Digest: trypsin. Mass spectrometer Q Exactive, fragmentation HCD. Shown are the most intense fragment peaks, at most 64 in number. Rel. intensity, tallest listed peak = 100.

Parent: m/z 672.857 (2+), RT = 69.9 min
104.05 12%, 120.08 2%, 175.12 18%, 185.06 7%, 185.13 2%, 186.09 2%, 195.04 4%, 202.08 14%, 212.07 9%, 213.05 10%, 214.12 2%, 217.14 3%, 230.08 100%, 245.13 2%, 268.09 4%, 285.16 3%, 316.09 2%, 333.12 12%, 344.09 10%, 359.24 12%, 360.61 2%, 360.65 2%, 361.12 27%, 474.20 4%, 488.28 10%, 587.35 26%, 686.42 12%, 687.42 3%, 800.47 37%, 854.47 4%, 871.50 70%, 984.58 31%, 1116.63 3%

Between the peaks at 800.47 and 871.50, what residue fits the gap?
The observed gap, 71.03, agrees with the residue mass of alanine (A), 71.04.

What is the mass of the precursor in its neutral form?
Mass (neutral) 1343.699 Da, computed as (m/z − 1.00728) × 2.

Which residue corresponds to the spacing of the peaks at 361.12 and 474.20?
The step is 113.08; leucine or isoleucine (L/I) has residue mass 113.08 and matches it.

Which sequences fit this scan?
#1 DNMLANVVEALR, 99%

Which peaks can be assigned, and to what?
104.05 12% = imm. M, 120.08 2% = unassigned, 175.12 18% = y1, 185.06 7% = unassigned, 185.13 2% = LA internal, 186.09 2% = AN internal, 195.04 4% = unassigned, 202.08 14% = a2, 212.07 9% = b2-H2O, 213.05 10% = b2-NH3, 214.12 2% = NV internal, 217.14 3% = ML-CO internal, 230.08 100% = b2, 245.13 2% = ML internal, 268.09 4% = unassigned, 285.16 3% = ANV internal, 316.09 2% = unassigned, 333.12 12% = a3, 344.09 10% = b3-NH3, 359.24 12% = y3, 360.61 2% = unassigned, 360.65 2% = unassigned, 361.12 27% = b3, 474.20 4% = b4, 488.28 10% = y4, 587.35 26% = y5, 686.42 12% = y6, 687.42 3% = unassigned, 800.47 37% = y7, 854.47 4% = y8-NH3, 871.50 70% = y8, 984.58 31% = y9, 1116.63 3% = unassigned

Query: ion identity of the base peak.
m/z 230.08: b2, the first 2 residues (DN), charge 1+.